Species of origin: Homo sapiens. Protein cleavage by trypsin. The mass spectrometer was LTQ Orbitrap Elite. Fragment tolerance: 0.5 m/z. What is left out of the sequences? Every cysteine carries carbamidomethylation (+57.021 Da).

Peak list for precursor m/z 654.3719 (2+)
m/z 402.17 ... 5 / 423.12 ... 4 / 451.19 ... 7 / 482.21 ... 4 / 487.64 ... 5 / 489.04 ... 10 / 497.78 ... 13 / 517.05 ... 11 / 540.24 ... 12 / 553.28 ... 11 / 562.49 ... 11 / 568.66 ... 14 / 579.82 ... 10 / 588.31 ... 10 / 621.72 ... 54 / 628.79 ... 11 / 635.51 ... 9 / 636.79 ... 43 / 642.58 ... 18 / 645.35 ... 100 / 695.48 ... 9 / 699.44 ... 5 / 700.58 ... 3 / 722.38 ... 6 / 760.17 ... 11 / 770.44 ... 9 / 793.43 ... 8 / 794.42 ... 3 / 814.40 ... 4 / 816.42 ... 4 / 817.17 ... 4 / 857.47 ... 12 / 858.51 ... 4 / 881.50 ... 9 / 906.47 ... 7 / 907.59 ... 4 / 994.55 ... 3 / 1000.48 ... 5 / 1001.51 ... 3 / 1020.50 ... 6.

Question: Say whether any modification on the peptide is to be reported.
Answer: Yes, a SILAC label on K12.

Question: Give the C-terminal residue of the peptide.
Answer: Lysine (K).

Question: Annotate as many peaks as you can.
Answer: 402.17 (y3+ +NHK(+4.03)) | 699.44 (y6+ +LAI) | 770.44 (y7+ +A) | 857.47 (y8+ +S) | 994.55 (y9+ +H) | 497.78 (y9++) | 562.49 (y10++ +E) | 451.19 (b4+) | 722.38 (b7+ +SAL) | 793.43 (b8+ +A) | 906.47 (b9+ +I) | 1020.50 (b10+ +N) | 553.28 (y10-H2O++) | 423.12 (a4+) | 645.35 (parent-H2O++) | 794.42 (b8+ isotope) | 858.51 (y8+ isotope) | 907.59 (b9+ isotope)

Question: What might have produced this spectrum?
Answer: ALEHSALAINHK(+4.03)
Reliability: high, 99%
Lower-ranked matches: none in contention

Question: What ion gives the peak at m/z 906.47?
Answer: m/z 906.47 is due to b9+, that is, the first 9 residues (ALEHSALAI), charge 1+.

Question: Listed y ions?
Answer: y3, y6, y7, y8, y9 and y10.

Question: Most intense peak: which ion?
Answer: m/z 645.35 = parent-H2O++; the whole peptide after loss of water.

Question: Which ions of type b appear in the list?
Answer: b4, b7, b8, b9 and b10.